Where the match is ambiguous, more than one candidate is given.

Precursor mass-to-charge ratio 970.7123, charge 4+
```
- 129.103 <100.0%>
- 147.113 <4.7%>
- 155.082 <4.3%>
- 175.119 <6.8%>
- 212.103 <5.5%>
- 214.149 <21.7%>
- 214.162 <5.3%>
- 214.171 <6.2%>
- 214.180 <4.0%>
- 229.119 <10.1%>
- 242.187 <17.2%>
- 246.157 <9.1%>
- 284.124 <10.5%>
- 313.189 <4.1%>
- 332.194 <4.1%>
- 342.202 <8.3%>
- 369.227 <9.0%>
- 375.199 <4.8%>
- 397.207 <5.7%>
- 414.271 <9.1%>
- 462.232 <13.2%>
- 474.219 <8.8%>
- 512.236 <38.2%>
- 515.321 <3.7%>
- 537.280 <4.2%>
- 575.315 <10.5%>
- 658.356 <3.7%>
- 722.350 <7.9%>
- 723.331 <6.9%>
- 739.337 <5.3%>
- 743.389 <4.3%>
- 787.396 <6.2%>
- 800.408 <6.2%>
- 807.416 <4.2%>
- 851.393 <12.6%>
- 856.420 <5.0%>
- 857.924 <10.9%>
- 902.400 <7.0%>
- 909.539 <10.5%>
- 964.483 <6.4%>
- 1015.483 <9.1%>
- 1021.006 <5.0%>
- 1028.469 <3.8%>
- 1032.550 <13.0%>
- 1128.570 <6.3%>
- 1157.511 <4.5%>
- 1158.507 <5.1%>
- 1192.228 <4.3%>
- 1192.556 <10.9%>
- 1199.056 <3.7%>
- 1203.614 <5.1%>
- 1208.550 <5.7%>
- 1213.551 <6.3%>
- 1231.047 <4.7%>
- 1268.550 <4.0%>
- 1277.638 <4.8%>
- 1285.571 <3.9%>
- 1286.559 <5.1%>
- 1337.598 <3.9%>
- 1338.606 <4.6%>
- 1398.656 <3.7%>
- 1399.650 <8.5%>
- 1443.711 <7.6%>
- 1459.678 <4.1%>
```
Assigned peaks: 512.236 internal PGEID | 242.187 b2 | 462.232 y4 | 851.393 y7 | 575.315 y5 | 284.124 internal PGE | 246.157 y2 | 722.350 y6 | 175.119 y1 | 964.483 y8 | 1213.551 y32^3 | 787.396 y7-64 | 1208.550 y10 | 397.207 internal PGEI | 375.199 y3 | 1231.047 y21^2 | 1338.606 y11 M+1 | 537.280 internal PARPD | 1337.598 y11 | 658.356 y6-64 | 1199.056 y21-64^2
Likeliest peptide: LKPGEIDPNPETKPARPDPIDM[Oxidation]DEDELEM[Oxidation]LSEAR (90%)
Modified residues: oxidation on M22 and oxidation on M29
Formula: C163H263N43O62S2
Error: +0.3 ppm
Share of listed intensity explained: 33%
Species: Homo sapiens
Observed mass: 3878.820 Da

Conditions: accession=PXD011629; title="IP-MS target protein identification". Proteins were subjected to digestion with trypsin. Which fragmentation method? HCD.